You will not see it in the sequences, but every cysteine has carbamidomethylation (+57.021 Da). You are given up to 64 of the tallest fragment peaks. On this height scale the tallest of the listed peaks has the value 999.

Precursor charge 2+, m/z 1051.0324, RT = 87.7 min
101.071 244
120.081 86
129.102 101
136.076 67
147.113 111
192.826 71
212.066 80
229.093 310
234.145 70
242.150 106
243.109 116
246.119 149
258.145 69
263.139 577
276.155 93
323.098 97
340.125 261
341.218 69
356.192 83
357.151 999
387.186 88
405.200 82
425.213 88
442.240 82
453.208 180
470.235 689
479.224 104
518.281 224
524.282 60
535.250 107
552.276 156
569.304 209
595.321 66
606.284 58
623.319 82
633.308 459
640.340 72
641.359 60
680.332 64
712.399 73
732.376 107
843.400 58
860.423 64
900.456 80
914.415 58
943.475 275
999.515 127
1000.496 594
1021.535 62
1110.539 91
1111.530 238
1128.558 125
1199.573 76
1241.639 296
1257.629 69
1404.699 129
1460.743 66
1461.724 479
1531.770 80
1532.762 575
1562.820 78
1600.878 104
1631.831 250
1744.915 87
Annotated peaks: y1 147.113, y2 276.155, y3 405.200, y4 518.281, y5 633.308, y6 732.376, y8 943.475, y9 1000.496, y10 1128.558, y11 1241.639, y12 1404.699, y13 1461.724, y14 1532.762, y15 1631.831, y16 1744.915, b2 229.093, b3 357.151, b4 470.235, b5 569.304, b6 640.340, b8 860.423, y1-H2O 129.102, y2-H2O 258.145, y3-H2O 387.186, y10-H2O 1110.539, y10-NH3 1111.530, b2-NH3 212.066, b3-NH3 340.125, b4-NH3 453.208, b5-NH3 552.276, b6-NH3 623.319, b7-NH3 680.332, b8-NH3 843.400, a4 442.240, internal QL 242.150, internal NQ 243.109, internal QLV 341.218, internal NQL 356.192, imm(Q) 101.071, imm(Y) 136.076
Best hit: NNQLVAGYLQGPNVN(deam)LEEK
Confidence in the match: 0.99
Calculated mass: 2100.0487 Da
Source protein: Interleukin-1 receptor antagonist protein (IL1RN, P18510)
Protein positions: 52-70
Organism: Homo sapiens
Measured neutral mass: 2100.050 Da
Stretches of unproven order: P12-N13

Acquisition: Species: Homo sapiens. Recorded for this sample: material: saliva; clinical group: healthy; fraction: 7. Cleaved with trypsin. Fragmented using HCD.